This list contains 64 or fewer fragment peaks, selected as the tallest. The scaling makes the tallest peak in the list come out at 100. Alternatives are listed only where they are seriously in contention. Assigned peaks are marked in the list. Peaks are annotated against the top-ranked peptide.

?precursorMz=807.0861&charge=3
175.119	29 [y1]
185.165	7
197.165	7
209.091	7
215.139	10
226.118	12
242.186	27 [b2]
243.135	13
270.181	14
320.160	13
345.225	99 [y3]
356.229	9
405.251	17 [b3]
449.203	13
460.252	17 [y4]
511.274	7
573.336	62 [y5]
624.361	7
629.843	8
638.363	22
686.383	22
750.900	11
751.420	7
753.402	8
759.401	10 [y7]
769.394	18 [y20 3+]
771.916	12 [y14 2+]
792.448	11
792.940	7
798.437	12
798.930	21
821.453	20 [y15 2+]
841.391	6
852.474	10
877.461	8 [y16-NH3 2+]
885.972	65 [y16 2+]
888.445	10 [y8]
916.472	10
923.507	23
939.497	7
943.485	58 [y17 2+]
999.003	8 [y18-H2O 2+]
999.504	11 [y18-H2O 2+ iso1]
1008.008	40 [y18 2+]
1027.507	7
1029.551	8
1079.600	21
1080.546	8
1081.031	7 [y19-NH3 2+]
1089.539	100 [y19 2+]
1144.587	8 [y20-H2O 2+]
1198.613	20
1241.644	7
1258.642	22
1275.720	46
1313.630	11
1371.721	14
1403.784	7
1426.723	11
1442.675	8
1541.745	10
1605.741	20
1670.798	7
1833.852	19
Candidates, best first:
* LKYEN(deam)EVALRQSVEADIN(deam)GLR (prob. 0.99)
Mods: deamidation on N5 and deamidation on N18
Molecular formula: C104H171N29O37
Precursor mass error: -1.1 ppm
Matched intensity: 53%
Order not fixed by the main ion series: A8-V13, A15-D16, G19-L20

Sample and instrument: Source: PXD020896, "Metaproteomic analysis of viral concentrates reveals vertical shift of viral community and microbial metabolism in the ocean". Conditions of this sample: organism: marine metagenome; material: seawater viral concentrate; extract: exoproteins 10 kDa to 0.2 µm, TCA/acetone precipitated. Protein cleavage by trypsin. Peptides were fragmented with HCD and the spectra were recorded on Q Exactive.